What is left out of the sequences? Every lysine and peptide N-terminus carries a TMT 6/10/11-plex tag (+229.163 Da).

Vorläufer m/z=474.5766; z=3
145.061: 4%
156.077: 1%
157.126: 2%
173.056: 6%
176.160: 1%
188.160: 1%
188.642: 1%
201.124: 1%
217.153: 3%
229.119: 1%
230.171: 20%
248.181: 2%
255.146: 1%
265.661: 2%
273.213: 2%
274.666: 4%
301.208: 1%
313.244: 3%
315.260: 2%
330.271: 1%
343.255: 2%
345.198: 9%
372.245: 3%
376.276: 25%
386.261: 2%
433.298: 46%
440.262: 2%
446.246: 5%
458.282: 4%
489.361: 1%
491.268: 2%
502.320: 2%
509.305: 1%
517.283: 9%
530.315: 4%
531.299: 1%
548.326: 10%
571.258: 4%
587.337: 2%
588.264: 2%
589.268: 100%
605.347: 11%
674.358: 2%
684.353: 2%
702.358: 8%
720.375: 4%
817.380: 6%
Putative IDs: {"DEDIDGDGK": "50%", "DEDLDGDGK": "50%"}
I/L variants: identical fragment masses.
Peaks accounted for (first sequence): {"y1 +K": 376.28, "y1++": 188.64, "y2 +G": 433.30, "y2++": 217.15, "y3 +D": 548.33, "y3++": 274.67, "y4 +G": 605.35, "y5 +D": 720.38, "b1 +D": 345.20, "b3 +ED": 589.27, "b4 +I": 702.36, "b5 +D": 817.38, "y3-H2O": 530.32, "y3-NH3": 531.30, "y3-H2O++": 265.66, "y4-H2O": 587.34, "b3-H2O": 571.26, "a2": 446.25, "a4": 674.36, "DG-CO internal": 145.06, "DG internal": 173.06, "DI-CO internal": 201.12, "DI internal": 229.12, "cleaved tag": 230.17}

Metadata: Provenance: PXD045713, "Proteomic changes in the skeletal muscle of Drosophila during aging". The origin of the sample is Drosophila melanogaster. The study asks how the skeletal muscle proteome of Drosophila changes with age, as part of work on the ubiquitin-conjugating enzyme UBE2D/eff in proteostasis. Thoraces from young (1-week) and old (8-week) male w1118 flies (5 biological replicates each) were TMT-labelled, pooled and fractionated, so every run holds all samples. Experimental condition: run type: fraction series; strain: w1118; material: thorax (skeletal muscle), male; mixed conditions: age 1 week and 8 weeks; fraction: 11. The protein sample was treated with trypsin for digestion. Note that the data were acquired on Orbitrap Fusion with HCD fragmentation.